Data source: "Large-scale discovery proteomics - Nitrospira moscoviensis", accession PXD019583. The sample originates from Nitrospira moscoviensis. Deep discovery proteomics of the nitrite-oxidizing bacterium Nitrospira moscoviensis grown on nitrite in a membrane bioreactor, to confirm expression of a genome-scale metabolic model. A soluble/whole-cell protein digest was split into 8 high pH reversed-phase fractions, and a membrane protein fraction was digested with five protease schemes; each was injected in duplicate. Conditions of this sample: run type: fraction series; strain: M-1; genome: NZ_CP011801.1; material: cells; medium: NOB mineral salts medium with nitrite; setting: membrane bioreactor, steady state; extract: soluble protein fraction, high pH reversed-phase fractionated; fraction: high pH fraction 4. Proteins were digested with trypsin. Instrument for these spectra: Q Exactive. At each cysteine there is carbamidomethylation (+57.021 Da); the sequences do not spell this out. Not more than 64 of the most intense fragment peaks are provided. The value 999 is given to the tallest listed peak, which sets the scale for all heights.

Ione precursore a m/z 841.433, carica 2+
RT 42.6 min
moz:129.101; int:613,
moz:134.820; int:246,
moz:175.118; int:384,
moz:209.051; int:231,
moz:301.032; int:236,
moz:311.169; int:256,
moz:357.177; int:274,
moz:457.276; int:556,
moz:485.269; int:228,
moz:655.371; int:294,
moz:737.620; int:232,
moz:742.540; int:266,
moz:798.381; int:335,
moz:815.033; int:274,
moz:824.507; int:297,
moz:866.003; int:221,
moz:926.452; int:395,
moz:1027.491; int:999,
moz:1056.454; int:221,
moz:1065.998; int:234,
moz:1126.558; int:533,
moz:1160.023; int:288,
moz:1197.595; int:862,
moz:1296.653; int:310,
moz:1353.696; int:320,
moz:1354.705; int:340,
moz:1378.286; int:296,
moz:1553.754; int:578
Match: KAEGVAVTQFNYAGAR
Estimated confidence: almost certain, 99%
Chemical formula: C74H116N22O23
Calculated mass: 1680.8584 Da
From protein: Magnesium transport protein CorA (corA, A0A0K2GKM9)
Position in protein: 25-40
Taxon: Nitrospira moscoviensis
Observed mass: 1680.851 Da
Residues whose order the peaks leave open: A2-E3, F10-A15
Marked peaks:
175.118: y1
311.169: b3-18
357.177: AEGV internal
457.276: a5
485.269: b5
655.371: b7
798.381: y7
926.452: y8
1027.491: y9
1126.558: y10
1197.595: y11
1296.653: y12
1353.696: y13
1354.705: y13 iso1
1553.754: y15